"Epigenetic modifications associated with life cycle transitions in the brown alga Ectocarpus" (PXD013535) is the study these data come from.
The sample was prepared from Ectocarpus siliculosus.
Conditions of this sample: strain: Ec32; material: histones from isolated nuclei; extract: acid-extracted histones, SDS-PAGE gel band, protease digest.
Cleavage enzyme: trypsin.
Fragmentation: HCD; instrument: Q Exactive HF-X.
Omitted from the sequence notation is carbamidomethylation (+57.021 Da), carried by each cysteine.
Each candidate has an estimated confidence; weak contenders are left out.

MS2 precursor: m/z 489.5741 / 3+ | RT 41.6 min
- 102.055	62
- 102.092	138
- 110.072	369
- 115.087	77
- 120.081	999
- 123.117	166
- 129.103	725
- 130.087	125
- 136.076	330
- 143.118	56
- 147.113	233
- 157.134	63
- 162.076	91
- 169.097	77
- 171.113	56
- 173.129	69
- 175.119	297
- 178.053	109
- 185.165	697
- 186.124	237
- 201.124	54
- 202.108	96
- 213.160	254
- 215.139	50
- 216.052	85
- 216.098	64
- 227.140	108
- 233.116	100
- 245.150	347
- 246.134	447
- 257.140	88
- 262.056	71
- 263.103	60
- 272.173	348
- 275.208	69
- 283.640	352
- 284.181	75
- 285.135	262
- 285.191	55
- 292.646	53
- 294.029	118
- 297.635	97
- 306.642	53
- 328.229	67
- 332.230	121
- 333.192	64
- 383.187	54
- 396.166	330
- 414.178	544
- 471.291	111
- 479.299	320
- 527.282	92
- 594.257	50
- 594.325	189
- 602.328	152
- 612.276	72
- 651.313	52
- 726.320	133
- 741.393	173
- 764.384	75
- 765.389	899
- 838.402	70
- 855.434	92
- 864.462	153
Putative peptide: HFEPTNFDFGKK
Confidence: confident
Alternatives: -
Formula: C69H95N17O19
Calculated mass: 1465.6990 Da
Precursor mass error: +1.0 ppm
Intensity explained: 43%
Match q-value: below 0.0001
Protein match: 38 kDa ribosome-associated protein (38, D8LDG3)
Organism: Ectocarpus siliculosus
Neutral mass: 1465.700 Da
Order not fixed by the main ion series: H1-F2, P4-T5
Annotation:
- 102.055	62 = immonium E
- 102.092	138 = unassigned
- 110.072	369 = immonium H
- 115.087	77 = unassigned
- 120.081	999 = immonium F
- 123.117	166 = unassigned
- 129.103	725 = y1-H2O+
- 130.087	125 = y1-NH3+
- 136.076	330 = unassigned
- 143.118	56 = unassigned
- 147.113	233 = y1+
- 157.134	63 = unassigned
- 162.076	91 = unassigned
- 169.097	77 = unassigned
- 171.113	56 = unassigned
- 173.129	69 = unassigned
- 175.119	297 = unassigned
- 178.053	109 = unassigned
- 185.165	697 = unassigned
- 186.124	237 = unassigned
- 201.124	54 = unassigned
- 202.108	96 = unassigned
- 213.160	254 = unassigned
- 215.139	50 = unassigned
- 216.052	85 = unassigned
- 216.098	64 = unassigned
- 227.140	108 = unassigned
- 233.116	100 = unassigned
- 245.150	347 = unassigned
- 246.134	447 = unassigned
- 257.140	88 = a2+
- 262.056	71 = unassigned
- 263.103	60 = unassigned
- 272.173	348 = unassigned
- 275.208	69 = y2+
- 283.640	352 = unassigned
- 284.181	75 = unassigned
- 285.135	262 = b2+
- 285.191	55 = unassigned
- 292.646	53 = unassigned
- 294.029	118 = unassigned
- 297.635	97 = b5-H2O++
- 306.642	53 = b5++
- 328.229	67 = unassigned
- 332.230	121 = y3+
- 333.192	64 = internal FGK
- 383.187	54 = unassigned
- 396.166	330 = b3-H2O+
- 414.178	544 = b3+
- 471.291	111 = unassigned
- 479.299	320 = y4+
- 527.282	92 = unassigned
- 594.257	50 = unassigned
- 594.325	189 = y5+
- 602.328	152 = unassigned
- 612.276	72 = b5+
- 651.313	52 = unassigned
- 726.320	133 = b6+
- 741.393	173 = y6+
- 764.384	75 = unassigned
- 765.389	899 = unassigned
- 838.402	70 = y7-NH3+
- 855.434	92 = y7+
- 864.462	153 = unassigned